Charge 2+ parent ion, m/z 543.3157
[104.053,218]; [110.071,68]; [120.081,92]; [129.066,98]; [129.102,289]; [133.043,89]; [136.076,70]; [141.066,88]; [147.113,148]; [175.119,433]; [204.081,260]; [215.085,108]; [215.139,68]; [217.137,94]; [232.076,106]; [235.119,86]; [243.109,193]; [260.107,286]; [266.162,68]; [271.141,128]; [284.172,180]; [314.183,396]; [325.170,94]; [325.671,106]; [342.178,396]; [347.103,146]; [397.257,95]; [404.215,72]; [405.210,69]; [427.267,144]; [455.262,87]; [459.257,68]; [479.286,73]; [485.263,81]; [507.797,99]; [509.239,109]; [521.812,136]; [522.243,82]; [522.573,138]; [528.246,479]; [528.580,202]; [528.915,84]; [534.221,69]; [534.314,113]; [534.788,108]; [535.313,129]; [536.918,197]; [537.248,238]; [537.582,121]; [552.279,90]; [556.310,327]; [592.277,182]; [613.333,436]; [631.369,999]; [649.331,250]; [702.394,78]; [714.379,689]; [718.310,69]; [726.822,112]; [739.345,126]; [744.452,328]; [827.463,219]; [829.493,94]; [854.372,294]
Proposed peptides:
  ANGLVLPHHK 0.70
  ANGVLLPHHK 0.20
  AGNLVLPHHK 0.05
The order of two neighbouring residues is in doubt.
Marked peaks, assuming the first:
immonium H 110.071
y1-H2O 129.102
y1 147.113
b3 243.109
y2-H2O 266.162
y2 284.172
a5 427.267
b5 455.262
y9²⁺ 507.797
precursor-H2O²⁺ 534.314
y5 631.369
Likely also present: GAMLTGPPGTGK (2+, m/z 543.79): b2 129.066, b3 260.107, y5 459.257, y6 556.310, y7 613.333, y8 714.379, y9 827.463

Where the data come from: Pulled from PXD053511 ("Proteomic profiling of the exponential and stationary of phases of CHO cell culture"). The sample comes from Cricetulus griseus. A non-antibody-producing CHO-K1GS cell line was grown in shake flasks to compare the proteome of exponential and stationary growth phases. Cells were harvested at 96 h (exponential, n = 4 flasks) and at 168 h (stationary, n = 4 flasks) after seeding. The sample: strain: CHO-K1GS (non-antibody producing); material: cell pellet; medium: CD FortiCHO with 4 mM L-glutamine; treatment: cycloheximide before harvest; dose: 100 µg/ml for 5 min; time: 96 h (exponential phase). Digestion enzyme: trypsin. Measured on Orbitrap Eclipse (HCD).